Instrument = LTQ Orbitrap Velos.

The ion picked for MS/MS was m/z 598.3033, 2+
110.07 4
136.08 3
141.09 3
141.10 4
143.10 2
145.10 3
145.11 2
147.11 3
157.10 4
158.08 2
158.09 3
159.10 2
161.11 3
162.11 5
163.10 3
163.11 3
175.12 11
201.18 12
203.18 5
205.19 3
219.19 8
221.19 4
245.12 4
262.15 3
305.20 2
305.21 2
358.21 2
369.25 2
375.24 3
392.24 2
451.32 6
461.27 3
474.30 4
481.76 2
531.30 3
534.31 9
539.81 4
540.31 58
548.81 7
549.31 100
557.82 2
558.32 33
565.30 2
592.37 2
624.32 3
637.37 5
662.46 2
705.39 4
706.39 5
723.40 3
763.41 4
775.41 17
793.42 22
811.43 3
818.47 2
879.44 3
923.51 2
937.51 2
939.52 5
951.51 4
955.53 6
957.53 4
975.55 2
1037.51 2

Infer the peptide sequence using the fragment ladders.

From precursor m/z 598.3033 and charge 2+, the neutral mass comes to 1194.592 Da.

y ladder, starting at 19.018 for water plus a proton, read from the C-terminus:
y1 175.12: +156.10 = R
y2 262.15: +87.03 = S
y3 375.24: +113.09 = L/I
y4 474.30: +99.06 = V
y5 637.37: +163.07 = Y
MH+ exceeds the last y ion by 558.23, corresponding to a gap of unknown composition

From these steps alone: [558.23]YVLSR. Leu and Ile weigh the same, so both are written L.

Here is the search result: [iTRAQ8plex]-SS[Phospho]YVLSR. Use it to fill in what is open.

558.23: [iTRAQ8plex]-SS[Phospho], 558.236 by calculation
The peptide's calculated mass is 1194.595 Da.

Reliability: firm
Identified fragments:
imm. Y: 136.08
y1-NH3: 158.09
y1: 175.12
y2-NH3: 245.12
y2: 262.15
intact tag: 305.21
y3-NH3: 358.21
y3: 375.24
b1: 392.24
b2-H3PO4: 461.27
y4: 474.30
p-H3PO4^2: 549.31
b3-H3PO4: 624.32
y5: 637.37
y6-H3PO4: 706.39
b4-H3PO4: 723.40
b6-H3PO4: 923.51